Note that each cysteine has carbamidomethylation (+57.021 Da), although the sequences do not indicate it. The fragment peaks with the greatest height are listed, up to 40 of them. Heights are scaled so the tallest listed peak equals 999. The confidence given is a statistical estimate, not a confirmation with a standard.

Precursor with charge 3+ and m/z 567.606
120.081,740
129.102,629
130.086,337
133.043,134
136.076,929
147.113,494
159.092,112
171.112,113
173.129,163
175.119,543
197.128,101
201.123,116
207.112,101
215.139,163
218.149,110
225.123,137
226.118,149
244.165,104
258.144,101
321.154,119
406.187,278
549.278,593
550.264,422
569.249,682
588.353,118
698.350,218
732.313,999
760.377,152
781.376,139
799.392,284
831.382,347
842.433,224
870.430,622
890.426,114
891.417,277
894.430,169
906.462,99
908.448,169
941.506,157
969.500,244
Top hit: SLRPEDTAVYYCAR
Confidence in the match: secure, 99%
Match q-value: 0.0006
From protein: Immunoglobulin gamma-1 heavy chain (P0DOX5)
Cleavage: one end was not made by the enzyme
Assigned peaks: y5+ (732.313); immonium Y (136.076); y4+ (569.249); b8+ (870.430); y1+ (175.119); y6+ (831.382); b7+ (799.392); y3+ (406.187); b9+ (969.500); a8+ (842.433); b6+ (698.350); a2+ (173.129); a9+ (941.506); immonium C(cam) (133.043); b2+ (201.123); AV internal (171.112)

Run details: The sample was sourced from Homo sapiens. Experimental condition: material: wound fluid; clinical group: fingertip amputation wound; treatment: silicone finger cap. The digest was prepared with trypsin. These spectra were measured on Q Exactive HF.